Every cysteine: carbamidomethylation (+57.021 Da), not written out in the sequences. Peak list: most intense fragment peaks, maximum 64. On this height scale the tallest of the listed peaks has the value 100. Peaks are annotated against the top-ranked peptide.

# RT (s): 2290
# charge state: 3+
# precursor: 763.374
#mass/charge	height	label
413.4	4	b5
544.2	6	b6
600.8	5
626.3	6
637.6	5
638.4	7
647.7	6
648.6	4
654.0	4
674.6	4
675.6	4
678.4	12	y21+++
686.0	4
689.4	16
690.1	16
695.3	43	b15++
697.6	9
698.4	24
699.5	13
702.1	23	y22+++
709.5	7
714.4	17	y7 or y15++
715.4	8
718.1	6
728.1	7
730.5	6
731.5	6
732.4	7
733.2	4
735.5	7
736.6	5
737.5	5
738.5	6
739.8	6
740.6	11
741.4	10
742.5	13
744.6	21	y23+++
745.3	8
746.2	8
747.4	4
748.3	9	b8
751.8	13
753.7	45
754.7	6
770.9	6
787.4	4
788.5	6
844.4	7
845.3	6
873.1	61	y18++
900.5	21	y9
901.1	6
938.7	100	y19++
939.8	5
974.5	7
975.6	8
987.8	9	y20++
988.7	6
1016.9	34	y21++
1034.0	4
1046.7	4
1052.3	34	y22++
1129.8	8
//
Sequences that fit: {"GQAGVMGFP[Oxidation]GP[Oxidation]KGTAGEPGKAGER": "20%", "GQAGVMGFP[Oxidation]GPKGTAGEP[Oxidation]GKAGER": "15%"}
These differ only in where the modification sits.
Precursor neutral mass: 2287.100 Da

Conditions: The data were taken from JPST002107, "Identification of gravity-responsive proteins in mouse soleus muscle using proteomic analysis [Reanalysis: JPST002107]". Sample species: Mus musculus. Sample details: strain: C57BL/6J; material: soleus muscle; treatment: hypergravity. Digestion of the proteins employed trypsin. These spectra were measured on LTQ Orbitrap Elite. MS2 resolution: low (0.5 m/z tolerance).